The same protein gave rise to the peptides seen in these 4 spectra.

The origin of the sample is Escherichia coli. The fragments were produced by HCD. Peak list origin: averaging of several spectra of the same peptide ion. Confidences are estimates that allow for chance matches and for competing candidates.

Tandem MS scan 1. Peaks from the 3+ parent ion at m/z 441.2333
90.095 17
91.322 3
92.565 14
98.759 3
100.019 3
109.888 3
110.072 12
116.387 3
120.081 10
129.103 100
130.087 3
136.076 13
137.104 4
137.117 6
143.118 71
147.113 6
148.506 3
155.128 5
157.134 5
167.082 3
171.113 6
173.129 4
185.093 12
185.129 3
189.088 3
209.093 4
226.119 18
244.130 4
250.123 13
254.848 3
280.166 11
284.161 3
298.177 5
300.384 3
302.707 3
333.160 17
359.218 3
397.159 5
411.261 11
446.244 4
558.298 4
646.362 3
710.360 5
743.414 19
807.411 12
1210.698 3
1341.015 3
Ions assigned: y1 +K = 147.113 | y2 +C = 250.123 | y3 +M[+15.9949] = 397.159 | y6 +SLL = 710.360 | y7 +P = 807.411 | b2 +AV = 171.113 | y1-H2O = 129.103 | y1-NH3 = 130.087 | y3-CH4SO = 333.160 | y4-CH4SO = 446.244 | y6-CH4SO = 646.362 | y7-CH4SO = 743.414 | a2 = 143.118 | int. PSL-H2O = 280.166 | int. PSL = 298.177 | int. PSLL = 411.261 | int. PSLLM[+15.9949] = 558.298
Putative peptide: AVTDKPSLLM[+15.9949]CK [very high, 99%]

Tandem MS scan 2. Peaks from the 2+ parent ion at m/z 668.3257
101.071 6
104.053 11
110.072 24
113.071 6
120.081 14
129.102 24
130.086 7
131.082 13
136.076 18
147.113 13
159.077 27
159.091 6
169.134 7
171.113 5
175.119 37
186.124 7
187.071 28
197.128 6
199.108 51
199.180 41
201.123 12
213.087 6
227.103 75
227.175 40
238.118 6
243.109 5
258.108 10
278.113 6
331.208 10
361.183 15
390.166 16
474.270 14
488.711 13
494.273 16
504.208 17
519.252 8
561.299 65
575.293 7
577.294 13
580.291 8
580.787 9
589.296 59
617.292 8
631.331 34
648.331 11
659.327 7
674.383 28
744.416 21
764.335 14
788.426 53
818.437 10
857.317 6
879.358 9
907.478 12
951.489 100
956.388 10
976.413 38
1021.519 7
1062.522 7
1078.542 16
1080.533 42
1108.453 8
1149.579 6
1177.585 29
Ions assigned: y1 +R = 175.119 | y3 +GV = 331.208 | y4 +Y = 494.273 | y5 +H = 631.331 | y6 +I = 744.416 | y7 +Y = 907.478 | y8 +N = 1021.519 | y9 +G = 1078.542 | y10 +A = 1149.579 | y10++ = 575.293 | b2 +DA = 187.071 | b3 +A = 258.108 | a2 = 159.077 | p-H2O++ = 659.327 | int. AGN = 243.109 | imm H = 110.072 | imm Y = 136.076
Putative peptide: DAAGNYIHYGVR [very high, 99%]
Probably mixed in: GTPEYNISLGER, 2+, precursor 668.33. Ions: y3 = 361.183 | y4 = 474.270 | y5 = 561.299 | y6 = 674.383 | y7 = 788.426 | y8 = 951.489 | y9 = 1080.533 | y10 = 1177.585

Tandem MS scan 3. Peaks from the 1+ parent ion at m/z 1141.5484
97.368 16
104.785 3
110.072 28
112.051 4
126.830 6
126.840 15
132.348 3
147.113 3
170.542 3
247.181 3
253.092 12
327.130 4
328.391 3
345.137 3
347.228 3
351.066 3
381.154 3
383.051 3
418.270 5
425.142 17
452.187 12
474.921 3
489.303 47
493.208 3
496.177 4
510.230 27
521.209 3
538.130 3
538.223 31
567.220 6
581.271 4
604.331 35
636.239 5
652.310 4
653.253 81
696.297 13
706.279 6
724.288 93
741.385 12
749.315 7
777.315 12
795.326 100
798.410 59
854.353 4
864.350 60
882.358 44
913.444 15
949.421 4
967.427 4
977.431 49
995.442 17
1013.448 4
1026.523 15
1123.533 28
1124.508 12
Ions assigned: y1 +K = 147.113 | y3 +SI = 347.228 | y4 +A = 418.270 | y5 +A = 489.303 | y6 +D = 604.331 | y7 +H = 741.385 | y8 +G = 798.410 | y9 +D = 913.444 | y10 +I = 1026.523 | b5 = 538.223 | b6 +D = 653.253 | b7 +A = 724.288 | b8 +A = 795.326 | b9 +S = 882.358 | b10 +I = 995.442 | b7-H2O = 706.279 | b8-H2O = 777.315 | b9-H2O = 864.350 | b10-H2O = 977.431 | a5 = 510.230 | a7 = 696.297 | a9 = 854.353 | p-H2O = 1123.533 | p-NH3 = 1124.508 | int. HD = 253.092 | int. DAAS = 345.137 | int. GHDA = 381.154 | int. DGHD = 425.142 | imm H = 110.072
Putative peptide: DIDGHDAASIK [very high, 99%]

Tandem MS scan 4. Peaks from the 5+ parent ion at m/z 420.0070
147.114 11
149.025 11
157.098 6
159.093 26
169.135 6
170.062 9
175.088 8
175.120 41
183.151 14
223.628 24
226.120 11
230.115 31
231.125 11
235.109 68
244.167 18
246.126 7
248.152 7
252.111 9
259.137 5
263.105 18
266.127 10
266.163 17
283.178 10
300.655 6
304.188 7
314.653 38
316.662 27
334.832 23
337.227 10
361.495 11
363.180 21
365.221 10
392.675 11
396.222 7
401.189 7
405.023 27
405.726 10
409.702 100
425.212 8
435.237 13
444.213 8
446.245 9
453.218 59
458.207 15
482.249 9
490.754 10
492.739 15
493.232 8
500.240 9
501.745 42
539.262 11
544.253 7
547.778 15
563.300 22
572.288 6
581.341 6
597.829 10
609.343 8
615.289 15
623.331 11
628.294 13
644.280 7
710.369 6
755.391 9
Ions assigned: y1 +R = 175.120 | y3++ +RD = 223.628 | y5++ +AD = 316.662 | y6++ +W = 409.702 | y7++ +S = 453.218 | y8++ +P = 501.745 | y8+++ = 334.832 | b2 +DF = 263.105 | b6 = 755.391 | b8++ +PQ = 490.754 | b9++ +N = 547.778 | y4-NH3 = 544.253 | y5-NH3 = 615.289 | y6-NH3++ = 401.189 | y7-H2O++ = 444.213 | y8-H2O++ = 492.739 | y8-NH3++ = 493.232 | b5-H2O = 623.331 | b9-NH3++ = 539.262 | a2 = 235.109 | int. PQ = 226.120 | int. HN = 252.111 | int. KH = 266.163 | int. ADRD = 458.207 | imm W = 159.093
Putative peptide: DFLKHNPQNPSWADRDR [very high, 99%]

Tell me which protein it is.
Transketolase 1 (tktA, P27302).

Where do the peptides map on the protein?
DFLKHNPQNPSWADRDR (43-59), DIDGHDAASIK (215-225), AVTDKPSLLMCK (233-244), DAAGNYIHYGVR (399-410).

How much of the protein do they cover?
They account for 52 of the protein's 663 residues (8%).